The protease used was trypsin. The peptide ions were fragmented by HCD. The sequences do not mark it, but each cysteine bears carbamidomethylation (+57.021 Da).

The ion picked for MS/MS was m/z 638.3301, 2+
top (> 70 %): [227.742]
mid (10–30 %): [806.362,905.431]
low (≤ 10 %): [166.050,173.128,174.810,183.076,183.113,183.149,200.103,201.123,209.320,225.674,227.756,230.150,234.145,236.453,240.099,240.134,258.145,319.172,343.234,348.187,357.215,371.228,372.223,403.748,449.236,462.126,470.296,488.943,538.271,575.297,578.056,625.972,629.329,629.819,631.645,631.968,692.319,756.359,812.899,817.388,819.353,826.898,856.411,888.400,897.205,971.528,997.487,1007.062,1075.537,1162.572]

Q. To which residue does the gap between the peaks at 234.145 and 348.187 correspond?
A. gap=114.042; residue=asparagine (N); residue mass=114.043

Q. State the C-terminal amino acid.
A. It is lysine (K).

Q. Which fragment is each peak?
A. a2 at 173.128 | b2-H2O at 183.113 | b2 at 201.123 | a3 at 230.150 | y2 at 234.145 | b3-H2O at 240.134 | b3 at 258.145 | a4 at 343.234 | y3 at 348.187 | internal SGIV at 357.215 | b4 at 371.228 | y4 at 449.236 | b5 at 470.296 | y10²⁺ at 538.271 | precursor-H2O²⁺ at 629.329 | precursor-NH3²⁺ at 629.819 | y6 at 692.319 | y7 at 806.362 | y8-NH3 at 888.400 | y8 at 905.431 | y10 at 1075.537 | y11 at 1162.572

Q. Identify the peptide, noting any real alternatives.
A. LSGIVNDQTNSK
Estimated confidence: 0.99
Could also be: none

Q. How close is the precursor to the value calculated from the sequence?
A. The theoretical m/z is 638.3306, which gives an error of -0.8 ppm.

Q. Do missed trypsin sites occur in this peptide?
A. No missed sites.

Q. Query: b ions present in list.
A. b2, b3, b4 and b5.

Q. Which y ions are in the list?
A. y2, y3, y4, y6, y7, y8, y10 and y11.